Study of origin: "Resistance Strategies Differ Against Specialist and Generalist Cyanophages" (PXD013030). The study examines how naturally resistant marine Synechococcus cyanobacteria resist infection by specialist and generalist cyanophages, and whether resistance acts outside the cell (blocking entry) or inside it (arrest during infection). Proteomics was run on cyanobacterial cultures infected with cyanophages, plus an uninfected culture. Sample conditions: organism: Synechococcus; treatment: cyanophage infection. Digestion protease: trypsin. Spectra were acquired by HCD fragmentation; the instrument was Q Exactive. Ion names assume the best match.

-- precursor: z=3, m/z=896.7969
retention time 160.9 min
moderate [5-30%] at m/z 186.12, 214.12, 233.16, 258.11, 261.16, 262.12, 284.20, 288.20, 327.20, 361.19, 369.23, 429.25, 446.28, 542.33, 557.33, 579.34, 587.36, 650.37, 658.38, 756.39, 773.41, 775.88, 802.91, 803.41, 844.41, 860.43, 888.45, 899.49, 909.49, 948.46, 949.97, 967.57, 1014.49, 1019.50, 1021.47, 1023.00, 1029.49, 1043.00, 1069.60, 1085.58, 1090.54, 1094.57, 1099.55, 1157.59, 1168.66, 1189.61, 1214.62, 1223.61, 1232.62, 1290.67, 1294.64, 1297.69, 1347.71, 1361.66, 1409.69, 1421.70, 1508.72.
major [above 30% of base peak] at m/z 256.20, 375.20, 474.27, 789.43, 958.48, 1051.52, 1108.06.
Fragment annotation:
579.34,y4
650.37,y5
909.49,y8
1094.57,y10
1347.71,y13
802.91,y15^2+
860.43,y16^2+
958.48,y18^2+
1023.00,y19^2+
1051.52,y20^2+
1108.06,y21^2+
1157.59,y22^2+
1214.62,y23^2+
261.16,b2
375.20,b3
474.27,b4
587.36,b5
773.41,b7
949.97,y18-17^2+
1014.49,y19-17^2+
1043.00,y20-17^2+
1099.55,y21-17^2+
756.39,b7-17
233.16,a2
446.28,a4
186.12,internal NV-28
214.12,internal NV
258.11,internal EQ
262.12,internal FN
327.20,internal NVL
361.19,internal FNV
803.41,y15^2+ isotope
Candidate: IFNVLGEPVDEQGPVNASATAPIH(+57.02)R (70%); or something unlisted (30%)
Measured neutral mass: 2687.369 Da